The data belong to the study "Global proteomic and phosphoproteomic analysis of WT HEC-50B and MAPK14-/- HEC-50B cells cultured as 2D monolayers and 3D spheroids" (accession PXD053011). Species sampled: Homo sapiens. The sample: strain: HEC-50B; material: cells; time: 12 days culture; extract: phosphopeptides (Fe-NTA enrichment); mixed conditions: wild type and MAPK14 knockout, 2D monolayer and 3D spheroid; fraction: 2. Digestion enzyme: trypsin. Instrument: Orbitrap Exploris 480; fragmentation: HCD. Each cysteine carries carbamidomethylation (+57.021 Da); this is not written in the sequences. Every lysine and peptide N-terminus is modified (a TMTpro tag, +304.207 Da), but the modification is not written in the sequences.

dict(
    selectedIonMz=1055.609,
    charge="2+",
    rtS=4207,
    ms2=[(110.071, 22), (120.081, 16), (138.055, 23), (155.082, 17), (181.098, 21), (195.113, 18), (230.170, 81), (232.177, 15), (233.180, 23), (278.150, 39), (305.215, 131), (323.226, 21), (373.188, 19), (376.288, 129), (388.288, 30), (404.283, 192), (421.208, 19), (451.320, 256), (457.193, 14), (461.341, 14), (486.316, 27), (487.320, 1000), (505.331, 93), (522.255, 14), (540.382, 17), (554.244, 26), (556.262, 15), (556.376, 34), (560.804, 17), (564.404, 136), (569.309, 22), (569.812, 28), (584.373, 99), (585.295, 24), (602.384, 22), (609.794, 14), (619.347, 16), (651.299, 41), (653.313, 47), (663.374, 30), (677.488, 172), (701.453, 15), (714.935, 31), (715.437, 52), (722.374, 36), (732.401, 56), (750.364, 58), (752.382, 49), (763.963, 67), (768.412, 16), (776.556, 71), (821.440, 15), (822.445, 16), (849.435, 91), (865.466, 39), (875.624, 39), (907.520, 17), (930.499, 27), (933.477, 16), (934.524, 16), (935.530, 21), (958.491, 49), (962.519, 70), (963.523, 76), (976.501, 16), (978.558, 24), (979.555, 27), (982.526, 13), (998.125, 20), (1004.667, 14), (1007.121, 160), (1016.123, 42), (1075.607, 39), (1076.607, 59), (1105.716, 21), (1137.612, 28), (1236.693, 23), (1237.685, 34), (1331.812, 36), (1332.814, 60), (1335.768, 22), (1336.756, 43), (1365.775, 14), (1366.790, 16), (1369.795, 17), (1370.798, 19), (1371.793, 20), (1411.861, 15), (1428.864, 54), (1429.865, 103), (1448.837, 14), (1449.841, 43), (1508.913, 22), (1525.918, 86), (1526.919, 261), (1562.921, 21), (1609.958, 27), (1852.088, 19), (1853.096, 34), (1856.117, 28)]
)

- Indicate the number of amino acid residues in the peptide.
  Length: 13 residues.

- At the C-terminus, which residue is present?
  Lysine, i.e. K.

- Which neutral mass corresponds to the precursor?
  2109.203 Da, from (m/z − 1.00728) × 2.

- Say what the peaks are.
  [(451.320, "y1 +K"), (564.404, "y2 +I"), (677.488, "y3 +L"), (776.556, "y4 +V"), (875.624, "y5 +V"), (1004.667, "y6 +E"), (1105.716, "y7 +T"), (1331.812, "y9 +PE"), (1428.864, "y10 +P"), (714.935, "y10++"), (1525.918, "y11 +P"), (404.283, "b1 +V"), (585.295, "b2 +T[Phospho]"), (487.320, "b2-H3PO4"), (584.373, "b3-H3PO4"), (907.520, "b6-H3PO4"), (1137.612, "b8-H3PO4"), (1448.837, "b11-H3PO4"), (376.288, "a1"), (195.113, "internal PP"), (421.208, "internal PPPE"), (457.193, "internal PETE"), (522.255, "internal PPPET"), (554.244, "internal PPETE"), (556.262, "internal PETEV"), (651.299, "internal PPPETE"), (653.313, "internal PPETEV"), (305.215, "whole tag"), (715.437, "y10++ isotope")]

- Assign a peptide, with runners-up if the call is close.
  VT[Phospho]PPPETEVVLIK (0.99)

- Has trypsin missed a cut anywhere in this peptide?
  No site was missed.

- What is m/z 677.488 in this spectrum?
  The signal at m/z 677.488 corresponds to y3, namely the last 3 residues (LIK), charge 1+.